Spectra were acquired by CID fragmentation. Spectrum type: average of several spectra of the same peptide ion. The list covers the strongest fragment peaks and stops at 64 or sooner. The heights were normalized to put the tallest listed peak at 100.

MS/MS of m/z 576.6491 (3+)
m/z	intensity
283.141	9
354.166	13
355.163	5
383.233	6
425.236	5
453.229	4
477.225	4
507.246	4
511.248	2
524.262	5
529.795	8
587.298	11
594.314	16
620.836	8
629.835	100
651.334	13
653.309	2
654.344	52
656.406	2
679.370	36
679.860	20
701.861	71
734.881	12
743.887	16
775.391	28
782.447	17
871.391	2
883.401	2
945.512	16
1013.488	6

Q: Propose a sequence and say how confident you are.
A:
- QLEVAEIYKPSSHVK (0.99)

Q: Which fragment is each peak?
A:
ion	m/z
y3	383.233
y6	654.344
y7	782.447
y8	945.512
y9++	529.795
y10++	594.314
y12++	679.370
y13++	743.887
b11++	629.835
y13-H2O++	734.881
b3-NH3	354.166
b4-NH3	453.229
b5-NH3	524.262
b6-NH3	653.309
b11-H2O++	620.836
int AEIY	477.225
b3-NH3 isotope	355.163
y12++ isotope	679.860

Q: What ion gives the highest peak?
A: The signal at m/z 629.835 is annotated b11++: the first 11 residues (QLEVAEIYKPS), charge 2+.

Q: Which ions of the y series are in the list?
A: y3, y6, y7, y8, y9, y10, y12 and y13.

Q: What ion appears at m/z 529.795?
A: The peak at m/z 529.795 is y9++: the last 9 residues (IYKPSSHVK), charge 2+.

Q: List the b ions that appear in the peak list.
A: b11.